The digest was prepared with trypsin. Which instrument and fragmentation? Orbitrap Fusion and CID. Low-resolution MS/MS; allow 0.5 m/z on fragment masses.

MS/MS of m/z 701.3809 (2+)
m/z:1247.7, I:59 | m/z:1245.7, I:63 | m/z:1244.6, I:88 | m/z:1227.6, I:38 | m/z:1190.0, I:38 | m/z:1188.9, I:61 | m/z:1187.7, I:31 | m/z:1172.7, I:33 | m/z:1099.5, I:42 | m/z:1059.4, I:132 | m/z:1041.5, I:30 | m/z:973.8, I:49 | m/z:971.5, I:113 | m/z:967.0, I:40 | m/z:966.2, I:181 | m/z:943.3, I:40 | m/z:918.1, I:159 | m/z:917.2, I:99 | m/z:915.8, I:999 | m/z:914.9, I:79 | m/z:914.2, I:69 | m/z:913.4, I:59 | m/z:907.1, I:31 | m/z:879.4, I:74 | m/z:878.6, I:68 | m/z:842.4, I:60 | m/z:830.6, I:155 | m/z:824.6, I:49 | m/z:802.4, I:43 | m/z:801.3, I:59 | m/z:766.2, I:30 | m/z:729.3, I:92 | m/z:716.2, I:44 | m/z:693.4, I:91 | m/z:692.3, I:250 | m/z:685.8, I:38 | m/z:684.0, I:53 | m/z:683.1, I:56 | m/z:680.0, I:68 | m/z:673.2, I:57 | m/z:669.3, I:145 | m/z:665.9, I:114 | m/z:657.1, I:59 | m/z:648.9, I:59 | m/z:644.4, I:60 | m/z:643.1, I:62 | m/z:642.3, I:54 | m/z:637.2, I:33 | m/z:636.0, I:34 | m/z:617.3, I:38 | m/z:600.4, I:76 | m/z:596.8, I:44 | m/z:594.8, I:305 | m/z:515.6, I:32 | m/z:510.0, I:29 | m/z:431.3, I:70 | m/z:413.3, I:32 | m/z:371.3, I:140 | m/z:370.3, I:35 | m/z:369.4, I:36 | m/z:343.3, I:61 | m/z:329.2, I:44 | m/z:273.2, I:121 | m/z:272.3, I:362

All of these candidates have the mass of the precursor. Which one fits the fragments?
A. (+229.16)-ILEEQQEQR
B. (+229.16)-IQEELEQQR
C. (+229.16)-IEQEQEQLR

(+229.16)-IQEELEQQR, option B.

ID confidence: firm
Assignments: precursor-H2O++ (692.3), y8 (1059.4), b6 (971.5), b4 (729.3), b3 (600.4), y3 (431.3), b1 (343.3), b5 (842.4), y7-H2O (913.4), y5 (673.2), b5-H2O (824.6), b7 (1099.5), b8 (1227.6), y8-H2O (1041.5)